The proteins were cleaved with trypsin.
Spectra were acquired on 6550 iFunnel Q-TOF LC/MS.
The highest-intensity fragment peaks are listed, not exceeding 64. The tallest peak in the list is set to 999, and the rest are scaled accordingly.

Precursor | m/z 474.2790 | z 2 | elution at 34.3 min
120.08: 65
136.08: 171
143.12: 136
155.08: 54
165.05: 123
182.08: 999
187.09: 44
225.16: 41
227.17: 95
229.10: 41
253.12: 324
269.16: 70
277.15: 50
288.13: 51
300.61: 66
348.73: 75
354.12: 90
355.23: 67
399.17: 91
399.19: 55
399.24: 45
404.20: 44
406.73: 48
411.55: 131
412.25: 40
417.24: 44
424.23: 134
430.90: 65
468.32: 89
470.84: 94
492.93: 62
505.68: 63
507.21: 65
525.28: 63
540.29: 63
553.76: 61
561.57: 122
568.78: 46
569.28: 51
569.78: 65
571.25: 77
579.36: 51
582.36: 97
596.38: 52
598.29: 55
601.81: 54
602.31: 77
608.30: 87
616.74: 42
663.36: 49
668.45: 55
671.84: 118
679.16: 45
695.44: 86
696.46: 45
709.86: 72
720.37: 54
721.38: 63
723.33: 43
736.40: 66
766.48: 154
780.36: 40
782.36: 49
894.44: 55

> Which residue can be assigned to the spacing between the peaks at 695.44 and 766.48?
The gap amounts to 71.04; the matching residue is alanine (A) at residue mass 71.04.

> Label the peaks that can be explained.
y1 182.08
y2 253.12
imm. Y 136.08
b9 766.48
b2 227.17
b5 468.32
y7 608.30
b8 695.44
y8 721.38
b7 596.38

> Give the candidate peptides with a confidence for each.
* LLLGAGAVAY, 98%

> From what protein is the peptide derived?
Prohibitin-2 (PHB2, Q99623), residues 25 to 34.